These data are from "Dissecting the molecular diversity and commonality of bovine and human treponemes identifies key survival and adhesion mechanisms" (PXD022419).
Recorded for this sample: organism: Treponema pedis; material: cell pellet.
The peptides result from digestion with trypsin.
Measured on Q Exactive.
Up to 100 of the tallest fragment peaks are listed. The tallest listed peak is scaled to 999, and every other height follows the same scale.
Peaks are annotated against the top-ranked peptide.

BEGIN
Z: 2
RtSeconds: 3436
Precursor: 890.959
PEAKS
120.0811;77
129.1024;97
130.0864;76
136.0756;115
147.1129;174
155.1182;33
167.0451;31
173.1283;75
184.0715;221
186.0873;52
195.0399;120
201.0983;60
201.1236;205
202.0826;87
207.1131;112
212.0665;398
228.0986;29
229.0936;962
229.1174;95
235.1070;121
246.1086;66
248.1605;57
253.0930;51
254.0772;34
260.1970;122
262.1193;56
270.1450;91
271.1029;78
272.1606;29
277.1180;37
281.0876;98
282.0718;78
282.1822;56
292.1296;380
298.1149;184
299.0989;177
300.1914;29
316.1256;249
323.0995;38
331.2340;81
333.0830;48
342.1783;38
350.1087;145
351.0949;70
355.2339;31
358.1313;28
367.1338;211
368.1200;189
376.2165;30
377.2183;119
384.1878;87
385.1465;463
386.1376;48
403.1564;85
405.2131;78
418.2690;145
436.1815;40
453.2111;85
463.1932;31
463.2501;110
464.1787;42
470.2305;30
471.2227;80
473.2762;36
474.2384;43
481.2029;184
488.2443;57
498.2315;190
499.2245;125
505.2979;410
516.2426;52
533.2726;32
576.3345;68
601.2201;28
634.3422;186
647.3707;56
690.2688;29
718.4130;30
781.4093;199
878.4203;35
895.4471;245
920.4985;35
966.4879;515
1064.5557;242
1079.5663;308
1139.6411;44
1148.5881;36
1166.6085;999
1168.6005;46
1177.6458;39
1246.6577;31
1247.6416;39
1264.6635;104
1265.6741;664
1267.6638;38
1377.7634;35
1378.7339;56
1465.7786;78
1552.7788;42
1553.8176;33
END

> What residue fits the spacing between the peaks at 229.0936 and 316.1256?
Gap of 87.0320 observed, consistent with residue mass 87.0320 for serine (S).

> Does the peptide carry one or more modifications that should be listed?
No.

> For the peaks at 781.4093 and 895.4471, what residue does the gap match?
The gap amounts to 114.0378; the matching residue is asparagine (N) at residue mass 114.0429.

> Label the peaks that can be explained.
147.1129 = y1 | 260.1970 = y2 | 331.2340 = y3 | 418.2690 = y4 | 505.2979 = y5 | 634.3422 = y6 | 781.4093 = y7 | 895.4471 = y8 | 966.4879 = y9 | 1079.5663 = y10 | 1166.6085 = y11 | 1265.6741 = y12 | 1465.7786 = y14 | 229.0936 = b2 | 316.1256 = b3 | 403.1564 = b4 | 516.2426 = b5 | 129.1024 = y1-H2O | 130.0864 = y1-NH3 | 878.4203 = y8-NH3 | 1148.5881 = y11-H2O | 212.0665 = b2-NH3 | 298.1149 = b3-H2O | 299.0989 = b3-NH3 | 385.1465 = b4-H2O | 498.2315 = b5-H2O | 201.0983 = a2 | 488.2443 = a5 | 173.1283 = internal SL-CO | 184.0715 = internal NS-H2O | 186.0873 = internal AN | 201.1236 = internal SL | 202.0826 = internal NS | 228.0986 = internal SSA-H2O | 246.1086 = internal SSA | 262.1193 = internal NF | 272.1606 = internal SLA | 277.1180 = internal FE | 282.1822 = internal SLV-H2O | 300.1914 = internal SLV | 120.0811 = Imm-F

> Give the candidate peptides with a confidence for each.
{"NNSSLVSLANFESSALK": "confident"}
Looks chimeric with: AYGLISLGSTTAALSGATK, charge 2, m/z 891.49; its peaks: 235.1070 = b2 | 248.1605 = y2 | 292.1296 = b3 | 376.2165 = y4 | 405.2131 = b4 | 463.2501 = y5 | 576.3345 = y6 | 647.3707 = y7 | 718.4130 = b7 | 1064.5557 = b11 | 1177.6458 = y13 | 1377.7634 = y15